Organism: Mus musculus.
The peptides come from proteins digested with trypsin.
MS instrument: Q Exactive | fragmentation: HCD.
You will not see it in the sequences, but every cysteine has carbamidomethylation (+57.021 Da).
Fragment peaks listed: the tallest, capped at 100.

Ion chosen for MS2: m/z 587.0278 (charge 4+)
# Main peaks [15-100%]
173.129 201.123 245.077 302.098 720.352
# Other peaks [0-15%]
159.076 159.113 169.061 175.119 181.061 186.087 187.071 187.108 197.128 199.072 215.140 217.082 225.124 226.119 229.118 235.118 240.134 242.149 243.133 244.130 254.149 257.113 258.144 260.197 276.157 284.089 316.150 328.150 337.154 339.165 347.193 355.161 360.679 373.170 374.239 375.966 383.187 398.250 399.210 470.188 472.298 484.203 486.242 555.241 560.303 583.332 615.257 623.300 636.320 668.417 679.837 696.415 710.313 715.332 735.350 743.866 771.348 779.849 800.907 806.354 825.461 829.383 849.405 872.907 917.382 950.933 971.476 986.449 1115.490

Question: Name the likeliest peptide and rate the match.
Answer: SLDEGVSVEGEKEHEPHSSHR (99%)

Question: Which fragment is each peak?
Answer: 159.08 -> int EG-CO, 159.11 -> int VS-CO, 169.06 -> int EG-H2O, 173.13 -> a2, 175.12 -> y1, 187.07 -> int EG, 187.11 -> int VS, 201.12 -> b2, 217.08 -> int DE-CO, 226.12 -> int GVS-H2O, 229.12 -> int LD, 235.12 -> int PH, 240.13 -> int EK-H2O, 244.13 -> int GVS, 245.08 -> int DE, 258.14 -> int EK, 284.09 -> int DEG-H2O, 302.10 -> int DEG, 316.15 -> b3, 360.68 -> y6^2, 373.17 -> int EGVS, 399.21 -> y3, 484.20 -> b5-H2O, 486.24 -> y4, 623.30 -> y5, 715.33 -> y12^2, 720.35 -> y6, 771.35 -> y13-NH3^2, 779.85 -> y13^2, 829.38 -> y14^2, 849.41 -> y7, 872.91 -> y15^2, 950.93 -> y17^2, 986.45 -> y8, 1115.49 -> y9

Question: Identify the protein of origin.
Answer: Voltage-dependent R-type calcium channel subunit alpha-1E (Cacna1e, Q61290), residues 948 to 968.